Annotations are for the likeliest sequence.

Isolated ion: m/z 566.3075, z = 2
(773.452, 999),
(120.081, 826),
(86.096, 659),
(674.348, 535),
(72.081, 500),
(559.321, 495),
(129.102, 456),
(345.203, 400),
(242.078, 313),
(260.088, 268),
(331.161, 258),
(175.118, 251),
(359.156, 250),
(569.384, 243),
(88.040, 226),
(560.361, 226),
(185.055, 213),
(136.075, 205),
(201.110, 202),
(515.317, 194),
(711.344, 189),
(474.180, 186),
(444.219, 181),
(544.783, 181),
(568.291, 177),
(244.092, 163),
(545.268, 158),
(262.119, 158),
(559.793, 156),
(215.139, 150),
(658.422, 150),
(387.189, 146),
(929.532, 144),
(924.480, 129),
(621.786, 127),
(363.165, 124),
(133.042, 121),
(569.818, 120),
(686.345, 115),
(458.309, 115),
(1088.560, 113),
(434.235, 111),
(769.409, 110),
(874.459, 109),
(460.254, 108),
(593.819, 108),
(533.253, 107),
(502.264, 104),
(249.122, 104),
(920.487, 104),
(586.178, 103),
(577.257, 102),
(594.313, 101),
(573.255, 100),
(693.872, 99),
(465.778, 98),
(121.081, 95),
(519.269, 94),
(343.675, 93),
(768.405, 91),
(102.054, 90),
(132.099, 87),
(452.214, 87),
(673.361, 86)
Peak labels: 175.12 -> y1 | 458.31 -> y4 | 658.42 -> y6 | 773.45 -> y7 | 929.53 -> y9 | 260.09 -> b3 | 359.16 -> b4 | 474.18 -> b5 | 573.26 -> b6 | 185.06 -> b2-H2O | 242.08 -> b3-H2O | 88.04 -> a1 | 331.16 -> a4 | 72.08 -> imm(V) | 86.10 -> imm(L/I)
Proposed peptide: DSGVDVTIGLR
Estimated confidence: 0.90
Molecular formula: C47H82N14O18; Error: +6.4 ppm; Share of listed intensity explained: 35%; Cleavages seen: 7 of 10; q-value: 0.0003; Protein: Ketol-acid reductoisomerase (NADP(+)) (ilvC, A0ABR6VEE1); Organism: Pseudomonas taiwanensis; Measured neutral mass: 1130.600 Da; Order taken from the database: D1-S2, I8-L10

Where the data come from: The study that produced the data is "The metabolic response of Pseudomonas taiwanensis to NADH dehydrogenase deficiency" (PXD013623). The biological material was derived from Pseudomonas taiwanensis. Sample details: strain: VLB120; material: cells. Digestion: trypsin. MS used: 6550 iFunnel Q-TOF LC/MS.